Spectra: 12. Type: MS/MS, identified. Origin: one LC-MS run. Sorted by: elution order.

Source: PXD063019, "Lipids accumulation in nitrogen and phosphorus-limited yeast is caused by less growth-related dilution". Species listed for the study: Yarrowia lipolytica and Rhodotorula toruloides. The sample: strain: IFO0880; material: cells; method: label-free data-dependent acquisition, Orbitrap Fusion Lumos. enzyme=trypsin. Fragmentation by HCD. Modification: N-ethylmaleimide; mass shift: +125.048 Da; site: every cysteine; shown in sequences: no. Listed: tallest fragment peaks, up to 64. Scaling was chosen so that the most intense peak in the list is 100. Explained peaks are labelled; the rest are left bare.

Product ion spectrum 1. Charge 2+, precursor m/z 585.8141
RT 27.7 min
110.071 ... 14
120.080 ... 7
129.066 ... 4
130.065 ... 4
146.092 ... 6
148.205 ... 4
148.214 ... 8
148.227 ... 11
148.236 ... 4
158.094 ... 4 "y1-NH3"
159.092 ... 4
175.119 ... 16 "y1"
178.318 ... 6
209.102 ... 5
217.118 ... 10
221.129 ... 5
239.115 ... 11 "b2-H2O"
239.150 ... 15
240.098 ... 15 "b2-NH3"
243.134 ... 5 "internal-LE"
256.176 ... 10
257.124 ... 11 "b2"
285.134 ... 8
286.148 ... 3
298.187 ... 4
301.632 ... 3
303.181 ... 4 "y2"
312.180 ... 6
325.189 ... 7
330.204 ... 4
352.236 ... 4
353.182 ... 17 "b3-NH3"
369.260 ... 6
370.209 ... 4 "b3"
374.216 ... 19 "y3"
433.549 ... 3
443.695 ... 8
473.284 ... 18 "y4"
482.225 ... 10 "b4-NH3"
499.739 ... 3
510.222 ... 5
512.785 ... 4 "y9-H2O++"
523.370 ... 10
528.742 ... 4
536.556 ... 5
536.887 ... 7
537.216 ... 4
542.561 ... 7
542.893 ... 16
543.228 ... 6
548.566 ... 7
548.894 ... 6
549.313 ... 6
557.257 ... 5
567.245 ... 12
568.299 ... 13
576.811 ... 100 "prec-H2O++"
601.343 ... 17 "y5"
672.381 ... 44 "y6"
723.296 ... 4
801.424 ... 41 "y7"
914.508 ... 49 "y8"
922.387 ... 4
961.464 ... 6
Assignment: QQLEAQVAQR
How sure: 99%
PTMs: none
Mass error: -1.4 ppm
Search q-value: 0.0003

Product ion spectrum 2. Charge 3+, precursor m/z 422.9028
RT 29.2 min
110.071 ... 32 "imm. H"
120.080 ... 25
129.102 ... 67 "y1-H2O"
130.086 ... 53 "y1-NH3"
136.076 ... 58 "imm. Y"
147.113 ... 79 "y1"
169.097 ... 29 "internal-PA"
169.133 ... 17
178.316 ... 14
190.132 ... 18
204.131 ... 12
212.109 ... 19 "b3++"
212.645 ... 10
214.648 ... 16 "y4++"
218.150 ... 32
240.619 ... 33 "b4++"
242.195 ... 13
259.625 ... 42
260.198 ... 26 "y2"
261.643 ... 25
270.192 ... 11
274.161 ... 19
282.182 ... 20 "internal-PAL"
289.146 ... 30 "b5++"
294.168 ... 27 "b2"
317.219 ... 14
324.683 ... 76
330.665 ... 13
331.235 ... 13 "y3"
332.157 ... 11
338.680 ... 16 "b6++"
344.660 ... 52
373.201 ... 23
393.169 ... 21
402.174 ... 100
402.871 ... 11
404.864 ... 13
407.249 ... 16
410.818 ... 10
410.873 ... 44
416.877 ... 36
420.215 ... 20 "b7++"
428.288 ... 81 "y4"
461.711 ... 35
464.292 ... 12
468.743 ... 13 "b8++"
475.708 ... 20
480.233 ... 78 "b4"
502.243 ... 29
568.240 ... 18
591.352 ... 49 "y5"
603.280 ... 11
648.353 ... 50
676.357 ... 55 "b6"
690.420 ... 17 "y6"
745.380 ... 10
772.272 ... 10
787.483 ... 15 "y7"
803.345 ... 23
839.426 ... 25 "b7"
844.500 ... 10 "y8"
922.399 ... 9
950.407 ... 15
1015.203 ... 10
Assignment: RHEGPVYPALK
How sure: 99%
PTMs: none
Mass error: -1.2 ppm
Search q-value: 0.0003

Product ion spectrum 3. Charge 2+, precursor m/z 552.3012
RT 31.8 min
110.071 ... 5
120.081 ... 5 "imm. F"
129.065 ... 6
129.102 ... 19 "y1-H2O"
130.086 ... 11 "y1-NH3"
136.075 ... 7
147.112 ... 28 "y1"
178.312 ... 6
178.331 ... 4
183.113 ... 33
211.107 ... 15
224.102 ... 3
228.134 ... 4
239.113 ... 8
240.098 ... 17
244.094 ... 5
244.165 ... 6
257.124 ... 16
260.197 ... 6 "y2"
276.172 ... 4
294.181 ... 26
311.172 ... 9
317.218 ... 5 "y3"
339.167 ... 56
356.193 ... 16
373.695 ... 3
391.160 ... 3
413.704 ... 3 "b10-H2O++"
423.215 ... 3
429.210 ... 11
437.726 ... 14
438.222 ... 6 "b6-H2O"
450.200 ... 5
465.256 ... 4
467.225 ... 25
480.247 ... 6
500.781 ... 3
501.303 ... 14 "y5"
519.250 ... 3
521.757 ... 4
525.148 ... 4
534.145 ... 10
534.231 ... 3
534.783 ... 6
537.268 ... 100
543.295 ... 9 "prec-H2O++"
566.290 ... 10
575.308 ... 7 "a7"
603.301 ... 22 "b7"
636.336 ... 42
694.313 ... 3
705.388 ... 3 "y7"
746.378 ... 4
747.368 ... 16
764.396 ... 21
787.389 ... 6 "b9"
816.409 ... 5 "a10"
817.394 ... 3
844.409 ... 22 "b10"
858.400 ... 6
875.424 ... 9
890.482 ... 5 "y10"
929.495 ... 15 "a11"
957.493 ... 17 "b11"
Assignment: GRGGAGFPSGLK
How sure: 99%
PTMs: none
Mass error: -0.4 ppm
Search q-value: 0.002

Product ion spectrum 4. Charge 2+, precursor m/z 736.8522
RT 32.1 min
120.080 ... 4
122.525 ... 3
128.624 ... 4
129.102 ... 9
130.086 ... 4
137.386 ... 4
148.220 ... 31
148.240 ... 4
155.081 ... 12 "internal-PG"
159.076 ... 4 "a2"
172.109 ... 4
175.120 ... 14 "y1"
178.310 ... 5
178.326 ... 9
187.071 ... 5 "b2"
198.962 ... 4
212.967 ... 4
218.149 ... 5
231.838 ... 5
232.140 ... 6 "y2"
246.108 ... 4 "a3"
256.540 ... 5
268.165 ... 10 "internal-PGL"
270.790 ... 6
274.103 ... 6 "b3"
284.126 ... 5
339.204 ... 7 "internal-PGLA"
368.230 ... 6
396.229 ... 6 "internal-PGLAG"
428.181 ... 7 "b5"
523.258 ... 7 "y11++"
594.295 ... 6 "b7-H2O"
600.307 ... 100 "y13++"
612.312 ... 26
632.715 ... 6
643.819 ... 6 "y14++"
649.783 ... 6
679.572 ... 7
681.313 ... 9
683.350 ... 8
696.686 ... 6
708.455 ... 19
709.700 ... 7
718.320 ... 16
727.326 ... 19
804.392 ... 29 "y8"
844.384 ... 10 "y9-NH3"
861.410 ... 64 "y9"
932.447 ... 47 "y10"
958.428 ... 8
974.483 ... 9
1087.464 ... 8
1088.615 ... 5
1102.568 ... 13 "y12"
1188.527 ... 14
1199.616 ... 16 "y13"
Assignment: DASPGLAGPSTGTEGR
How sure: 99%
PTMs: none
Mass error: -0.3 ppm
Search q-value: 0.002
Protein: Sorting nexin-4 (FGENESH: predicted gene_2.584, A0A0K3C777)
Residues: 51-66

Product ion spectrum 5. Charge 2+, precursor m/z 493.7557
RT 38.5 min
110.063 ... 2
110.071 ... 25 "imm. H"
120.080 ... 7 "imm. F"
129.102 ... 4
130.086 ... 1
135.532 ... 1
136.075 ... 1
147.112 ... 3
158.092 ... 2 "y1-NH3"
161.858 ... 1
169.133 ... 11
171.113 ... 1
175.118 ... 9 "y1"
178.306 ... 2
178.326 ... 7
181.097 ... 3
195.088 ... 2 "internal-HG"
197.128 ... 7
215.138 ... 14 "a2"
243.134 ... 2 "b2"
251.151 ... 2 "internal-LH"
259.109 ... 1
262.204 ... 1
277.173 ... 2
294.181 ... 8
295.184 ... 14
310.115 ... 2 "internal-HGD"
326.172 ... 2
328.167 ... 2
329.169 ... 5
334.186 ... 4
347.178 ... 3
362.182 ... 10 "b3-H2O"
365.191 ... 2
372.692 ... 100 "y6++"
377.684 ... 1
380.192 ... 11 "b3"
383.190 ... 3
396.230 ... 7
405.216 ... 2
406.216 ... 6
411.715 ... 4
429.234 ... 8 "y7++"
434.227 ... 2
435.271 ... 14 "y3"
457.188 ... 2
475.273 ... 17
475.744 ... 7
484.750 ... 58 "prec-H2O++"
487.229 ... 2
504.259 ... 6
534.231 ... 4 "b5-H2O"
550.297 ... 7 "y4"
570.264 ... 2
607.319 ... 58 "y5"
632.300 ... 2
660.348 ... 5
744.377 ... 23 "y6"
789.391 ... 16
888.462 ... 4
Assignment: ELHGDFLR
How sure: 99%
PTMs: none
Mass error: -1.3 ppm
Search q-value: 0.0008
Protein: BY PROTMAP: gi|647401296|emb|CDR47433.1| RHTO0S14e03642g1_1 [Rhodosporidium toruloides] (FGENESH: predicted gene_2.649, A0A0K3C7E0)
Residues: 1052-1059

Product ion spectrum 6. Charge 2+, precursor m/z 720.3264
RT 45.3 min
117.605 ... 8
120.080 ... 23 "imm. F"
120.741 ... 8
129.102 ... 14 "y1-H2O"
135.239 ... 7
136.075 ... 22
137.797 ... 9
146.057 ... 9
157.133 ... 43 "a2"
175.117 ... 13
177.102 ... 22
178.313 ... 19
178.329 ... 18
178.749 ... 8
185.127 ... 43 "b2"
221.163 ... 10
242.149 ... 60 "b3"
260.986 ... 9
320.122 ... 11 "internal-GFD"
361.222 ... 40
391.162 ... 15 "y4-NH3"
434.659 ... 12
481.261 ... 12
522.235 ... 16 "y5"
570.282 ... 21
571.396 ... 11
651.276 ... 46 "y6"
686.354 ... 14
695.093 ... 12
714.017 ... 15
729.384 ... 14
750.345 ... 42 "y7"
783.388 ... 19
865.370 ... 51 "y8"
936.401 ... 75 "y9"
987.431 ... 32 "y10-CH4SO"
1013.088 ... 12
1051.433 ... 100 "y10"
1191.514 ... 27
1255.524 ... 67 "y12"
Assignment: LAGFDADVENM[Oxidation]GGK
How sure: 99%
PTMs: oxidation on M11
Mass error: -1.1 ppm
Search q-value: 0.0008
Protein: RNA helicase (FGENESH: predicted gene_1.663, A0A0K3C877)
Residues: 407-420

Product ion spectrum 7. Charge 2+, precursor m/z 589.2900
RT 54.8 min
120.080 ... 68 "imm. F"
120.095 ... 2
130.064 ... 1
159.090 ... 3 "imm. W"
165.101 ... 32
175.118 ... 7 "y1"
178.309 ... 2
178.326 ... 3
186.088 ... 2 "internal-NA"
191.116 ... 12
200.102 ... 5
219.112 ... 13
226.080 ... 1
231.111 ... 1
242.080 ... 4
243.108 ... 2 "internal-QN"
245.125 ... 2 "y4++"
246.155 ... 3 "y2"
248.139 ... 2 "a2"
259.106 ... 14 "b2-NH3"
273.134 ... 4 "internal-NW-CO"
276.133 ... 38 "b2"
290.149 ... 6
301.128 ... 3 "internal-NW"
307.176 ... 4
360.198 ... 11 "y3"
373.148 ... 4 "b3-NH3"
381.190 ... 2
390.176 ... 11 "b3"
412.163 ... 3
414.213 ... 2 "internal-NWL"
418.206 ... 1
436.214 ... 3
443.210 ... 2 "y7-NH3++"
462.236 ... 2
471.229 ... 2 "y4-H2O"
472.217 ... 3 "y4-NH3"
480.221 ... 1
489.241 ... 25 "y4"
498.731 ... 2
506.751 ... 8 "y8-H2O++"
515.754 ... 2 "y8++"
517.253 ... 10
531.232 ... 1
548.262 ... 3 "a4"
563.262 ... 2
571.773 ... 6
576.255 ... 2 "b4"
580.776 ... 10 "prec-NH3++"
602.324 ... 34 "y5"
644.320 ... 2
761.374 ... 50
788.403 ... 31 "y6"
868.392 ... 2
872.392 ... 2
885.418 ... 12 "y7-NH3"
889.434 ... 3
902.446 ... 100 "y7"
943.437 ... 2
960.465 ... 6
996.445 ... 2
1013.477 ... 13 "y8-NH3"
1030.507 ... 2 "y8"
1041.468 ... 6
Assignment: FQNWLENAR
How sure: 99%
PTMs: none
Mass error: -1.8 ppm
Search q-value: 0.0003

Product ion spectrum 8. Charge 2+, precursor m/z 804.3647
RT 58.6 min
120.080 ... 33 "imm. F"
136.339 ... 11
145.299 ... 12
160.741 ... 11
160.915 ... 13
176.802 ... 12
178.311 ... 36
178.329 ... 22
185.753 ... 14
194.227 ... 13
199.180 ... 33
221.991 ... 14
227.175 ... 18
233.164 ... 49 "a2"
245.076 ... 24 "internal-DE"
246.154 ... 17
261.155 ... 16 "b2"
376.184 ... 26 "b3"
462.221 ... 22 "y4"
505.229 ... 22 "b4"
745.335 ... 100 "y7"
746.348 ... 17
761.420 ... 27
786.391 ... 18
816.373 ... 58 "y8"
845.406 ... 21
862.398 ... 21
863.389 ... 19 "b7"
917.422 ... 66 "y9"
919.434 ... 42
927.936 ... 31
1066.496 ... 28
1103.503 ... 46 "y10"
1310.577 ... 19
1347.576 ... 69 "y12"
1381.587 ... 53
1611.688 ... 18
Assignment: FIDEWTAPADGEEK
How sure: 99%
PTMs: none
Mass error: -0.2 ppm
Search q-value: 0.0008

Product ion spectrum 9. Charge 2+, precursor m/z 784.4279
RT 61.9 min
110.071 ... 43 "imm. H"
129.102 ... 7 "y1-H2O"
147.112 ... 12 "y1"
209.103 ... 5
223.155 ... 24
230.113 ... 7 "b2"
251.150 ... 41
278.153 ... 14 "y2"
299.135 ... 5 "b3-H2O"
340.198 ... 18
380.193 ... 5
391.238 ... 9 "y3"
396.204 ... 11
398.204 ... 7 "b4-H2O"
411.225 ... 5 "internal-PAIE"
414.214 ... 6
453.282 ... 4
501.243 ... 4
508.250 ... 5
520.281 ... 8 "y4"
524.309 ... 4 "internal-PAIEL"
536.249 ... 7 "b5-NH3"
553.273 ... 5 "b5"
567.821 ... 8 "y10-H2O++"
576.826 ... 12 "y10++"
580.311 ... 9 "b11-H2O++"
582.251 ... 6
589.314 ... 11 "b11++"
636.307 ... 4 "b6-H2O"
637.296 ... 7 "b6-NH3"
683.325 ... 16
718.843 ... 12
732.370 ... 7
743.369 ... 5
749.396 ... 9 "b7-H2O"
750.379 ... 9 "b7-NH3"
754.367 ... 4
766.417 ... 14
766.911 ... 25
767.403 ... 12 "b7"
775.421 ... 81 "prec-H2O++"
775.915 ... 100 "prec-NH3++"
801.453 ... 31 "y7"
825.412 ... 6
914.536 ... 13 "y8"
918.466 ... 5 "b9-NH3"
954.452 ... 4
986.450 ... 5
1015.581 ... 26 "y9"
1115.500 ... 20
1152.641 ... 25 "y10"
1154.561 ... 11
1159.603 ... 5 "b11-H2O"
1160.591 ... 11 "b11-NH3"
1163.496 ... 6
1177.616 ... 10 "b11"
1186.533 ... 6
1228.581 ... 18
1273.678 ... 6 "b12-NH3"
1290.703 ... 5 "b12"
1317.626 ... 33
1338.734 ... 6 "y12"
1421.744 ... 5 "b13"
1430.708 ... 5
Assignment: QTSVHTLPAIELMK
How sure: 99%
PTMs: none
Mass error: -1.7 ppm
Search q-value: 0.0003

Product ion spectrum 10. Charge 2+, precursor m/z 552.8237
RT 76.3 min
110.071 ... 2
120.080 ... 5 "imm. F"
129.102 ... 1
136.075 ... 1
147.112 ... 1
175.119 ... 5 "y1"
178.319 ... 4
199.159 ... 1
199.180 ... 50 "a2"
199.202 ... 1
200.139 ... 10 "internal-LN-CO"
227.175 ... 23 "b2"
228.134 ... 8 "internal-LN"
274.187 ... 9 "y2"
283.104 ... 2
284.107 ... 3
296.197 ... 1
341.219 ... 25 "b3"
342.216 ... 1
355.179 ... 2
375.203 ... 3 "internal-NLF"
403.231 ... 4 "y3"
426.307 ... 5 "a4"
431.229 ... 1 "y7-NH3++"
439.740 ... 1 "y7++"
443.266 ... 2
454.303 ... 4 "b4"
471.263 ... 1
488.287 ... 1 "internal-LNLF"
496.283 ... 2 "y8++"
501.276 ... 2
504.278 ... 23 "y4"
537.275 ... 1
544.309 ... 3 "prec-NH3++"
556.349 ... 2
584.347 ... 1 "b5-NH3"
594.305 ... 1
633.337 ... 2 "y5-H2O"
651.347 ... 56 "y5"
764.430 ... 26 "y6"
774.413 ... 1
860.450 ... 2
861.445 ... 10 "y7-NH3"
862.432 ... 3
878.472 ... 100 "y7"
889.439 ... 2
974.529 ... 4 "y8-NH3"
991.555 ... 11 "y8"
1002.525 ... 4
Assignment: LLNLFTEVR
How sure: 99%
PTMs: none
Mass error: -0.9 ppm
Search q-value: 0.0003

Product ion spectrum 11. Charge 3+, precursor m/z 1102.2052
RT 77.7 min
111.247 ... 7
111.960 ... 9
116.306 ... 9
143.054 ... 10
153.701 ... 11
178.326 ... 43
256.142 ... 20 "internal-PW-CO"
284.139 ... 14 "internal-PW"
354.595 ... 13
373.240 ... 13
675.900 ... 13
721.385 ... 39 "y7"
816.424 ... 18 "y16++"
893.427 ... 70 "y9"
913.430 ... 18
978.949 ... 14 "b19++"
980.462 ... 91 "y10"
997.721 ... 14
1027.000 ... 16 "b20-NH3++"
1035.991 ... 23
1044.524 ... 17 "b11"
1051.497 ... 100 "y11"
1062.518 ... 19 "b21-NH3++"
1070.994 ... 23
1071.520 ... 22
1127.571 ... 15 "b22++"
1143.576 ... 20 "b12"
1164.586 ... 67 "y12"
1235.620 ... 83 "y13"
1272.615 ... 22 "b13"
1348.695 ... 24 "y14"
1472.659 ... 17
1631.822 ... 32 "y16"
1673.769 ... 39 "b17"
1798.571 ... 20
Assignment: SRPSLSNSGASVEAESNPWLALASGDSTSALSR
How sure: 90%
PTMs: none
Mass error: -0.9 ppm
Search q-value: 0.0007

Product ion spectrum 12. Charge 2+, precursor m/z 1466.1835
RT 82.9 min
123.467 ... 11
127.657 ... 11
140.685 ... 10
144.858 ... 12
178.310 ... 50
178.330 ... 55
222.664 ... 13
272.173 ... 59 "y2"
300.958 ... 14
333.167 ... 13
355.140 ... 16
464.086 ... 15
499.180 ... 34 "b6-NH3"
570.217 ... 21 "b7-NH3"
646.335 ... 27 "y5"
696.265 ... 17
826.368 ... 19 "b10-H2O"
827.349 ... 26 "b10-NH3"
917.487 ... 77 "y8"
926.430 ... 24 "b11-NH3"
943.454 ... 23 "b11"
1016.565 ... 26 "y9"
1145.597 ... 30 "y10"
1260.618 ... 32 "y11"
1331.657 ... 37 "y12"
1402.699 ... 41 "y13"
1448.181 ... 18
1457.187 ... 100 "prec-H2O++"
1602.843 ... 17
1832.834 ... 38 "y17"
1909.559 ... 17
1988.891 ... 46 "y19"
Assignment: QGSAGDASGLVGVDDEAAADEVGTLTSWPR
How sure: 90%
PTMs: none
Mass error: -0.2 ppm
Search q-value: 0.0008